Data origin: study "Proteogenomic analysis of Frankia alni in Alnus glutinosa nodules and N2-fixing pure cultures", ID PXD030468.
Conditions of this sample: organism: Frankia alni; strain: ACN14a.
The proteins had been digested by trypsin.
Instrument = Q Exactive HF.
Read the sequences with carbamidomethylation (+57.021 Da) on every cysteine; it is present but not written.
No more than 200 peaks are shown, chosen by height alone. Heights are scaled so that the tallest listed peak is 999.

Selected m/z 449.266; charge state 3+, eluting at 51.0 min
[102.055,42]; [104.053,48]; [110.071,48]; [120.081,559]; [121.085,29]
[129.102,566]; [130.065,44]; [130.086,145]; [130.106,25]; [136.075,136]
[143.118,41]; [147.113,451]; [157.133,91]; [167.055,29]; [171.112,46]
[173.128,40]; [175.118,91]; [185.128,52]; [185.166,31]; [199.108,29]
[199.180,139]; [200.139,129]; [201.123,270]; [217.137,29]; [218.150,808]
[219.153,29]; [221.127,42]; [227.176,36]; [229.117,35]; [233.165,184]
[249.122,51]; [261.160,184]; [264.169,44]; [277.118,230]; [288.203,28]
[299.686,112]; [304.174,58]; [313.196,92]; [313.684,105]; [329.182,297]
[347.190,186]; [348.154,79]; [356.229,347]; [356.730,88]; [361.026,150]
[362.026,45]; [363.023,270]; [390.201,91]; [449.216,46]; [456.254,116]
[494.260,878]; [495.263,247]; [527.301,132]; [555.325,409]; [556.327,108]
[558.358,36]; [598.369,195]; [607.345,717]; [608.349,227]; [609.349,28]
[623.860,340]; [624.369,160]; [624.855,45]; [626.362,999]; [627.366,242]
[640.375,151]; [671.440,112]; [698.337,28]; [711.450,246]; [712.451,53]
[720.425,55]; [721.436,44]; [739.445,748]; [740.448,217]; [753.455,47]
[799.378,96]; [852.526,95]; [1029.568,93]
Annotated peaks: 147.113 y1+ +K, 218.150 y2+ +A, 347.190 y3+ +E, 494.260 y4+ +F, 607.345 y5+ +L, 304.174 y5++, 720.425 y6+ +L, 623.860 y11++, 313.196 b3+ +VGR, 555.325 b5+ +LE, 626.362 b6+ +A, 313.684 b6++, 739.445 b7+ +L, 852.526 b8+ +L, 130.086 y1-NH3+, 200.139 y2-H2O+, 201.123 y2-NH3+, 329.182 y3-H2O+, 129.102 a2+, 598.369 a6+, 711.450 a7+, 157.133 internal-AL-CO, 185.128 internal-AL, 199.180 internal-LL-CO, 227.176 internal-LL, 233.165 internal-LF-CO, 249.122 internal-FE-CO, 261.160 internal-LF, 277.118 internal-FE, 348.154 internal-FEA, 390.201 internal-LFE, 456.254 internal-GRLE, 102.055 imm(E), 120.081 imm(F), 121.085 imm(F) iso1, 130.106 a2+ iso1, 219.153 y2+ iso1, 495.263 y4+ iso1, 556.327 b5+ iso1, 608.349 y5+ iso1, 609.349 y5+ iso2, 627.366 b6+ iso1, 712.451 a7+ iso1, 740.448 b7+ iso1
Candidates, best first: {"VGRLEALLFEAK": "99%"}
Modified residues: none
Monoisotopic mass: 1344.7765 Da
Cleavages seen: 9 of 11
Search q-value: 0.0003
Observed mass: 1344.776 Da